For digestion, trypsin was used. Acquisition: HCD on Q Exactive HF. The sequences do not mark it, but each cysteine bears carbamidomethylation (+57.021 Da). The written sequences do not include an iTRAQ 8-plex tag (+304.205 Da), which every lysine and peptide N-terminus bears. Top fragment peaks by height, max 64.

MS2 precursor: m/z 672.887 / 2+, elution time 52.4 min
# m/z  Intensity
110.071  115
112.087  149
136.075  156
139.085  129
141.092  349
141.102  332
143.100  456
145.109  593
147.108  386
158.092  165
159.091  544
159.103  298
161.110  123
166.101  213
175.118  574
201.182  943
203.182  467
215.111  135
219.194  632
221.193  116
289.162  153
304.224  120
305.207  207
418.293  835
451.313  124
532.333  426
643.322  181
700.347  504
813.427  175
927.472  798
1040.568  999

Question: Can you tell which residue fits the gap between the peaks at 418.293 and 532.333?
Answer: Gap: 114.040 | Match: asparagine (N) | Residue mass: 114.043

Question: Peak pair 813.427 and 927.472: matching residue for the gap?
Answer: The interval measures 114.045 and matches asparagine (N), residue mass 114.043.

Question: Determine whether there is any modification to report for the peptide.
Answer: Negative.

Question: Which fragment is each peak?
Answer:
* 175.12 = y(1)
* 289.16 = y(3)
* 643.32 = y(6)
* 700.35 = y(7)
* 813.43 = y(8)
* 927.47 = y(9)
* 418.29 = b(1)
* 532.33 = b(2)
* 158.09 = y(1)-NH3
* 215.11 = y(2)-NH3
* 112.09 = Imm-R-NH3
* 159.09 = Imm-W
* 305.21 = cleaved tag

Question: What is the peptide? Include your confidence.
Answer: {"LNLGPAWGGR": 0.99}

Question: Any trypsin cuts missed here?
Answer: None.